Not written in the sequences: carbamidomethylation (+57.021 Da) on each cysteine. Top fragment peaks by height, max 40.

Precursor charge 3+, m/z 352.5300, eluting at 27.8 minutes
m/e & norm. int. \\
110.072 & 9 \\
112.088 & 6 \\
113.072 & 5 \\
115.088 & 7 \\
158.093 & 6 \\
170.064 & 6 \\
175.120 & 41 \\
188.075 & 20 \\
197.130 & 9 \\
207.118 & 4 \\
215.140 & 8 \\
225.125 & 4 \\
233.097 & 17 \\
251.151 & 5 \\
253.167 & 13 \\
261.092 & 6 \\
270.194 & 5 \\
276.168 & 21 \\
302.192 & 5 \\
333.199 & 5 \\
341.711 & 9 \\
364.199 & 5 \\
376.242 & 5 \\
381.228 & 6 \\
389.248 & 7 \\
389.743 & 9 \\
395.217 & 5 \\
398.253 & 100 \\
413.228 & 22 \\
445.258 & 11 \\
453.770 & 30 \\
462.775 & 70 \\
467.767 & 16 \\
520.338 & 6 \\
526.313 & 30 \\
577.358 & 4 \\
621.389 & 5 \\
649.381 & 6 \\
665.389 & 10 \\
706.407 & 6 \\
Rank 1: MEIRLHTR [90%]
Modifications: none
Monoisotopic mass: 1054.5706 Da
Precursor error: -2.3 ppm
Bonds covered: 7 of 7
Protein match: Oxidoreductase-like domain-containing protein 1 (OXLD1, Q5BKU9)
Species: Homo sapiens
Identified fragments: 110.072 Imm-H, 112.088 Imm-R-NH3, 158.093 y1-NH3, 175.120 y1, 207.118 y3 2+, 233.097 a2, 251.151 internal-LH, 261.092 b2, 270.194 internal-IR, 276.168 y2, 333.199 y5-NH3 2+, 341.711 y5 2+, 389.248 y6-H2O 2+, 389.743 y6-NH3 2+, 395.217 y3-H2O, 398.253 y6 2+, 413.228 y3, 453.770 y7-H2O 2+, 462.775 y7 2+, 520.338 internal-IRLH, 526.313 y4, 665.389 y5-NH3

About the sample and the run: The sample was sourced from Homo sapiens. Proteolysis: trypsin. The data were collected using HCD fragmentation.